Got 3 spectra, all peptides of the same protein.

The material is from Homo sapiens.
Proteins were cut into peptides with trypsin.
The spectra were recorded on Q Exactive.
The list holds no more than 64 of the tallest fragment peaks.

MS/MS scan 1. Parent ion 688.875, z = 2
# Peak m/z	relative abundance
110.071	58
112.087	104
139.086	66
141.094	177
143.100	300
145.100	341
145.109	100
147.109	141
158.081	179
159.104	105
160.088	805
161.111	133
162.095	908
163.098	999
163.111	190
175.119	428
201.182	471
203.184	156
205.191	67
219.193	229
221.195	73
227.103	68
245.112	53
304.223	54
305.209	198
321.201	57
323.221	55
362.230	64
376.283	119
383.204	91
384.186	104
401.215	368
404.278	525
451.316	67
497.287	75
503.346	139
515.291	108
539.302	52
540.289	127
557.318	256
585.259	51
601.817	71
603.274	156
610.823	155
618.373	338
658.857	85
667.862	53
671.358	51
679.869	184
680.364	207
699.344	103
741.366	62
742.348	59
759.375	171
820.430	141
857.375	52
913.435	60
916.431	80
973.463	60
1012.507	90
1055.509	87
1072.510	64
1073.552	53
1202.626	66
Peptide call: [iTRAQ8plex]-VVDSDRPER
Match probability: 99%
Peaks accounted for:
112.087 immonium R-NH3
175.119 y1
305.209 cleaved tag
376.283 a1
383.204 y3-H2O
384.186 y3-NH3
401.215 y3
404.278 b1
503.346 b2
539.302 y4-H2O
540.289 y4-NH3
557.318 y4
601.817 b8²⁺
618.373 b3
679.869 p-H2O²⁺
680.364 p-NH3²⁺
741.366 y6-H2O
742.348 y6-NH3
759.375 y6
820.430 b5
857.375 y7-NH3
973.463 y8
1202.626 b8

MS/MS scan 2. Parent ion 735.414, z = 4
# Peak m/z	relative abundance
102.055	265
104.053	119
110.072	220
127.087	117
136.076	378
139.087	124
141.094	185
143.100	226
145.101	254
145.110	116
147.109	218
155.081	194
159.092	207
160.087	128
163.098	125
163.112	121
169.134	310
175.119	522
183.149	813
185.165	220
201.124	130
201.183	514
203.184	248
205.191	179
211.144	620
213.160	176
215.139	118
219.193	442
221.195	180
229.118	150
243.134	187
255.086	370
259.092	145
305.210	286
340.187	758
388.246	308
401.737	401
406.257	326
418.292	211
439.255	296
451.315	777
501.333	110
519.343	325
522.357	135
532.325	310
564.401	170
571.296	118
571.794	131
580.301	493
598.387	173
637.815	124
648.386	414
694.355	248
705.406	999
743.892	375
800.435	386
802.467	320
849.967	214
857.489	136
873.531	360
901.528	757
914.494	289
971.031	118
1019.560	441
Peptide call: [iTRAQ8plex]-TLEGPVPLEVIVIDQNDNRPIFR
Match probability: 99%
Peaks accounted for:
102.055 immonium E
175.119 y1
305.210 cleaved tag
340.187 int. PLE
401.737 y6²⁺
406.257 b1
439.255 int. VPLE
501.333 b2-H2O
519.343 b2
532.325 y4
571.296 y9-H2O²⁺
571.794 y9-NH3²⁺
580.301 y9²⁺
637.815 y10²⁺
648.386 b3
694.355 y11²⁺
705.406 b4
743.892 y12²⁺
800.435 y13²⁺
802.467 b5
849.967 y14²⁺
873.531 a6
901.528 b6
914.494 y15²⁺
971.031 y16²⁺
1019.560 y17²⁺

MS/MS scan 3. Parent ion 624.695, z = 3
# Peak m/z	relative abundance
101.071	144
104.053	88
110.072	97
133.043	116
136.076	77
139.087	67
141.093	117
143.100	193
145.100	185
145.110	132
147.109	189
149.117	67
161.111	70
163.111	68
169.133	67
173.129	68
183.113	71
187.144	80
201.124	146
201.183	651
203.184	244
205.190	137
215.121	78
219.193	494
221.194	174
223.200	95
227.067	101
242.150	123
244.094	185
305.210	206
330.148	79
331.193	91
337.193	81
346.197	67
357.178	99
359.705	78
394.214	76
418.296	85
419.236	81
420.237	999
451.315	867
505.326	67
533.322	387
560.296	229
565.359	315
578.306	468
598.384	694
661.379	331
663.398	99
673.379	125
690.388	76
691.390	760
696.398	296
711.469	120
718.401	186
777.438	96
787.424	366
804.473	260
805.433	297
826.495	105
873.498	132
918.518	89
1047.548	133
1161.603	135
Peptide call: [iTRAQ8plex]-DIQGSLQDIFK[iTRAQ8plex]
Match probability: 99%
Peaks accounted for:
101.071 immonium Q
305.210 cleaved tag
357.178 int. LQD
420.237 b1
451.315 y1
505.326 a2
533.322 b2
598.384 y2
661.379 b3
711.469 y3
718.401 b4
777.438 a5
787.424 b5-H2O
805.433 b5
826.495 y4
918.518 b6
1161.603 b8

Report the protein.
Cadherin-13 (CDH13, P55290).

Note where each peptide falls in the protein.
DIQGSLQDIFK (116-126), VVDSDRPER (162-170), TLEGPVPLEVIVIDQNDNRPIFR (224-246).

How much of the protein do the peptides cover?
Coverage 6% (43/713 residues).